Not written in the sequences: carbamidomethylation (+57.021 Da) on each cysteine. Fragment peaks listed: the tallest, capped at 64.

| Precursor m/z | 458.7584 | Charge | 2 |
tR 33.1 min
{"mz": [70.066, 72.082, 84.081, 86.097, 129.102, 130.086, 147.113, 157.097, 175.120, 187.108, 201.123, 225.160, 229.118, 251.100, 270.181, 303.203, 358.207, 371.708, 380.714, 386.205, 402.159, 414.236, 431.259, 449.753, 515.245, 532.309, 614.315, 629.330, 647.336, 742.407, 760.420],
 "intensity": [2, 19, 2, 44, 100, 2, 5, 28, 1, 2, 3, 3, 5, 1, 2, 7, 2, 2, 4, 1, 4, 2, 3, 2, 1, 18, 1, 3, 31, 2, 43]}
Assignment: GVLDTQGVK
Confidence: 0.99
Molecular formula: C39H69N11O14
Theoretical neutral mass: 915.5025 Da
Mass error: -0.3 ppm
Intensity explained: 96%
Bonds covered: 6 of 8
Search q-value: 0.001
Residues the ladder does not order: G1-V2, G7-V8
Assignments:
mz,ion
129.10,a2
86.10,imm L/I
760.42,y7
647.34,y6
157.10,b2
72.08,imm V
532.31,y5
303.20,y3
229.12,internal LD
147.11,y1
380.71,y7(2+)
402.16,internal DTQG
201.12,internal LD-CO
629.33,y6-H2O
431.26,y4
130.09,y1-NH3
371.71,y7-H2O(2+)
742.41,y7-H2O
270.18,b3
449.75,precursor-H2O(2+)
84.08,imm K-NH3
414.24,y4-NH3
614.32,b6
386.21,internal TQGV

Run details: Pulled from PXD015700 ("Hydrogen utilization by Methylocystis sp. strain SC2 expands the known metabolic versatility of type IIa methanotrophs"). The analysed material came from Methylocystis hydrogenophila. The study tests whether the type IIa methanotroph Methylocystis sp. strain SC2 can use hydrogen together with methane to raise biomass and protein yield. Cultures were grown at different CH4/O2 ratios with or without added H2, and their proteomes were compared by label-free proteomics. Sample details: strain: SC2; material: cells. Proteins were cut into peptides with trypsin. The measurements were made on Q Exactive.